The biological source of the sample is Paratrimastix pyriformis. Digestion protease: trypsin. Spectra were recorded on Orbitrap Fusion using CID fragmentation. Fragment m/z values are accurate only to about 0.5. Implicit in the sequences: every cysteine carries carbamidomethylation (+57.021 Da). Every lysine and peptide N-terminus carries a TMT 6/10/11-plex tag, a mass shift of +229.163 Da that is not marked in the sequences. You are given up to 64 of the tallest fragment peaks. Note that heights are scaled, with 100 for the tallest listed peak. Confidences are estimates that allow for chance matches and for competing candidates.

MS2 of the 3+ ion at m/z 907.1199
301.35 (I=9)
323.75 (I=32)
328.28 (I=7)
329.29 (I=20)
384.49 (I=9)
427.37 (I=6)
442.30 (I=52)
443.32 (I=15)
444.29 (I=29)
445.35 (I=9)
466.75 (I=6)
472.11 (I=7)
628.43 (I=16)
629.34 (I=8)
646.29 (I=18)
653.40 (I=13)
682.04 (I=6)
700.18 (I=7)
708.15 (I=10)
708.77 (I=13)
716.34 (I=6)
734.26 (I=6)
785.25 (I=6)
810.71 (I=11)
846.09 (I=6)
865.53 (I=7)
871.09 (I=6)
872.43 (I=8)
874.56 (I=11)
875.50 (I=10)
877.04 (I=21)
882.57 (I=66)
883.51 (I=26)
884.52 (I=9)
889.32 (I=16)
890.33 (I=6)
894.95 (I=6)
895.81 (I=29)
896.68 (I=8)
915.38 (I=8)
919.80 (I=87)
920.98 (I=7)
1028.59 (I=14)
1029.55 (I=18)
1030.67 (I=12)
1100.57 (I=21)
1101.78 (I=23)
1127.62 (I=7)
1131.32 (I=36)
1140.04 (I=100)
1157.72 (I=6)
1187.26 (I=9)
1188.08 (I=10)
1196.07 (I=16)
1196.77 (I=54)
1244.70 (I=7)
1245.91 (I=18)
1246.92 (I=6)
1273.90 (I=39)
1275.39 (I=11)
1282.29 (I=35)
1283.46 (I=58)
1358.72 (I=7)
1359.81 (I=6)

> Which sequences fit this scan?
- VLPNNDFAGSNGCVIGNDSDLRR	0.99

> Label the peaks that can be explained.
* 444.29 = y3
* 646.29 = y5
* 323.75 = y5++
* 466.75 = y8++
* 810.71 = y15++
* 846.09 = y16++
* 919.80 = y17++
* 1196.07 = y22++
* 329.29 = b1
* 442.30 = b2
* 653.40 = b4
* 882.57 = b6
* 1029.55 = b7
* 1100.57 = b8
* 1157.72 = b9
* 1244.70 = b10
* 1358.72 = b11
* 708.77 = b12++
* 628.43 = y5-H2O
* 915.38 = y8-NH3
* 1127.62 = y10-NH3
* 1187.26 = y22-H2O++
* 865.53 = b6-NH3
* 1028.59 = b18-H2O++ or y9-NH3
* 443.32 = b2 isotope
* 445.35 = y3 isotope
* 883.51 = b6 isotope
* 1030.67 = b7 isotope
* 1359.81 = b11 isotope

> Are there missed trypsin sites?
1: after R22.

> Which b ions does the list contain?
b1, b2, b4, b6, b7, b8, b9, b10, b11 and b12.